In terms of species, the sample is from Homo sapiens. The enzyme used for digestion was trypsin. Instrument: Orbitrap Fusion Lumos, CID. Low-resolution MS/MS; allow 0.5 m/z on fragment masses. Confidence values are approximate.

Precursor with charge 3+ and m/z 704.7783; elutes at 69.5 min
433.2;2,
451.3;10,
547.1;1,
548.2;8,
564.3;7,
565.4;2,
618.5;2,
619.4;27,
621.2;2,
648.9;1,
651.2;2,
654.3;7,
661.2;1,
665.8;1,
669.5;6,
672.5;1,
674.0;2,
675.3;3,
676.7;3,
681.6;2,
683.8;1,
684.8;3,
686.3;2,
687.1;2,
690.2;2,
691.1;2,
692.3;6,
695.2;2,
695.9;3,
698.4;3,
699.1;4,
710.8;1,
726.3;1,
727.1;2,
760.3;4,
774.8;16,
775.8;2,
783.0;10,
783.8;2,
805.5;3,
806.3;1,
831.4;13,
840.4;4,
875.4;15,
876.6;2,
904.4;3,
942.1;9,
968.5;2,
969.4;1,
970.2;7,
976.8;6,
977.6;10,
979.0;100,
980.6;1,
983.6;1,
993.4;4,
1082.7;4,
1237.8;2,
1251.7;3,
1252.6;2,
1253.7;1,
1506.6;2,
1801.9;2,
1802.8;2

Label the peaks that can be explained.
| m/z | ion |
|---|---|
| 451.3 | y1 +K[+304.2071] |
| 564.3 | y2 +L |
| 692.3 | y3 +Q |
| 805.5 | y4 +L |
| 1237.8 | y5 +K[+304.2071] |
| 619.4 | y5^2 |
| 783.0 | y8^2 +LVD |
| 840.4 | y9^2 +D |
| 548.2 | b2 +[+304.2071]-QD |
| 760.3 | b4 +LV |
| 875.4 | b5 +D |
| 654.3 | b6^2 +K[+304.2071] |
| 774.8 | b8^2 +LQ |
| 675.3 | y3-NH3 |
| 831.4 | b9^2 or y9-H2O^2 |
| 565.4 | y2+i |
| 806.3 | y4+i |

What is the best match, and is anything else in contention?
[+304.2071]-QDLVDK[+304.2071]LQLK[+304.2071]
P(correct): 99%

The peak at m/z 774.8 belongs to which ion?
The peak at m/z 774.8 is the ion b8^2, which here means the first 8 residues (QDLVDKLQ), charge 2+.